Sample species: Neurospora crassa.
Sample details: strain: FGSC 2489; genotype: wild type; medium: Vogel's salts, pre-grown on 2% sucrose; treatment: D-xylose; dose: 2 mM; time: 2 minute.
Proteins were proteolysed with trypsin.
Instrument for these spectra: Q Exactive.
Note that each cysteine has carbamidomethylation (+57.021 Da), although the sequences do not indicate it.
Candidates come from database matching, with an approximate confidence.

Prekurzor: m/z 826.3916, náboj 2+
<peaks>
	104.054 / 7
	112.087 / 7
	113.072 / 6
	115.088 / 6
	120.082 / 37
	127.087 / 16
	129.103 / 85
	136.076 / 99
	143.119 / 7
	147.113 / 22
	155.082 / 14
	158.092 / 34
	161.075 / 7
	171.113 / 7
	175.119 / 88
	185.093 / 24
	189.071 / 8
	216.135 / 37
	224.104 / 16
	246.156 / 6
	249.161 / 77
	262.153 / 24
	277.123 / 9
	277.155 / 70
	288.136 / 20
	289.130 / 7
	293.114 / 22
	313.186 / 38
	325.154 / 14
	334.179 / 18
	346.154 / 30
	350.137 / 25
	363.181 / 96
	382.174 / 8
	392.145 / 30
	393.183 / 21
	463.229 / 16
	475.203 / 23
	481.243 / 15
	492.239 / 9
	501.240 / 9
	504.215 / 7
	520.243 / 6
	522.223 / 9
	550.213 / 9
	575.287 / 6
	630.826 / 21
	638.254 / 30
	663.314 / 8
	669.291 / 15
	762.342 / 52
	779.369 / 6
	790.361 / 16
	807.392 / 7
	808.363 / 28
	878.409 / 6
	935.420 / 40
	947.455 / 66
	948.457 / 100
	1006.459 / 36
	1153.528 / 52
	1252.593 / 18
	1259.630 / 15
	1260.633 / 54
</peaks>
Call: GPSGTVFAGNTGNTESR [0.99]
Mods: none | Formula: C67H106N22O27 | Theoretical neutral mass: 1650.7598 Da | Error: +5.4 ppm | Matched intensity: 25% | Bond coverage: 10 of 16 | Protein match: Ran-binding protein (NCU01409, Q7S7G6) | Protein positions: 157-173 | Protein's organism: Neurospora crassa | Order not shown by the fragments: G1-P2, S3-T5, N10-T11, G12-N13, T14-E15
Peak identities: 112.087 imm R-NH3, 120.082 imm F, 127.087 a_2, 155.082 b_2, 158.092 y_1-NH3, 175.119 y_1, 224.104 b_3-H2O, 262.153 y_2, 382.174 b_5-H2O, 481.243 b_6-H2O, 492.239 y_4, 663.314 y_6, 878.409 y_8, 935.420 y_9, 1006.459 y_10, 1153.528 y_11, 1252.593 y_12